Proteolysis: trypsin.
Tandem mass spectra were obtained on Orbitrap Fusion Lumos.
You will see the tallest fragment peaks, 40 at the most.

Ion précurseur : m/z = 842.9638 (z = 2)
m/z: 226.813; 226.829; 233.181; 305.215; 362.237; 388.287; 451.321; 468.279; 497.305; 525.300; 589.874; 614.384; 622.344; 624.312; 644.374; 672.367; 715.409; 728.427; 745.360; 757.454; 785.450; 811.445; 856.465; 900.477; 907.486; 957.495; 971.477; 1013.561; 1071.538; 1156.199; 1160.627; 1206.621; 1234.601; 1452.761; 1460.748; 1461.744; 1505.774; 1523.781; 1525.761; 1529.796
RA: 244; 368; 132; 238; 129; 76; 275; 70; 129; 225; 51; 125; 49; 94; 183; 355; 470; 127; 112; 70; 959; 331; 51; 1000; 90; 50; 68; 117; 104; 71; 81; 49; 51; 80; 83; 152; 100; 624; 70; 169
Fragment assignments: 305.215 [whole tag] | 362.237 [b1] | 451.321 [y1] | 497.305 [a2] | 525.300 [b2] | 614.384 [y2] | 644.374 [a3] | 672.367 [b3] | 728.427 [y3] | 757.454 [a4] | 785.450 [b4] | 900.477 [b5] | 957.495 [b6] | 1013.561 [y6] | 1071.538 [b7] | 1160.627 [y7] | 1234.601 [b8]
Sequences that fit: {"[TMTpro]-GYFIN[Deamidated]GNYK[TMTpro]": "fairly confident, 95%"}
Theoretical neutral mass: 1683.9118 Da
Precursor mass error: +0.8 ppm
Share of listed intensity explained: 54%
Backbone bonds with an ion: 8 of 8
Species: Bdellovibrio bacteriovorus
Precursor neutral mass: 1683.913 Da
Order not fixed by the main ion series: none